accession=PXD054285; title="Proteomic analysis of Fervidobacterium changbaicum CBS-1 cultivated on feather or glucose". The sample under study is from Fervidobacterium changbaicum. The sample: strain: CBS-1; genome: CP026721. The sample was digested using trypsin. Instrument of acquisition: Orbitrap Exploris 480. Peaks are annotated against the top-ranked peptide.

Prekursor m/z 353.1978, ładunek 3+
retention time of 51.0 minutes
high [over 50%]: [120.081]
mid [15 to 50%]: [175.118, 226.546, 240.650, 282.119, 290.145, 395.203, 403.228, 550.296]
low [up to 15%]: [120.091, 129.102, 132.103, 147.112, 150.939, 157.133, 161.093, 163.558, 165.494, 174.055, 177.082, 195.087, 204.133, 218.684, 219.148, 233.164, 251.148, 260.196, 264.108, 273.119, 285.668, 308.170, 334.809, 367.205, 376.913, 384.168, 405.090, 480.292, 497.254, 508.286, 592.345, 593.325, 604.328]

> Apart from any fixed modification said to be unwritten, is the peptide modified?
No modification to report.

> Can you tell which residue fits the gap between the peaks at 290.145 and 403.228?
Here the gap is 113.083, a match for leucine or isoleucine (L/I) with its residue mass of 113.084.

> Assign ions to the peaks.
mz,ion
120.081,F immonium
175.118,y1
195.087,GH internal
251.148,HI internal
264.108,b3-18
273.119,y2-17
282.119,b3
290.145,y2
308.170,GHI internal
367.205,a4
395.203,b4
403.228,y3
480.292,a5
508.286,b5
550.296,y4

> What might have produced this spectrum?
SGHIIFLDR (99%)

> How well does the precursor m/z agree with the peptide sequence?
Using the theoretical m/z of 353.1978, one obtains an error of -0.1 ppm.

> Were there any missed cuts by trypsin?
None present.

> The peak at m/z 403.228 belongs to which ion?
m/z 403.228 is labelled y3, which refers to the last 3 residues (LDR), charge 1+.

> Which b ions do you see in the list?
b3, b4 and b5.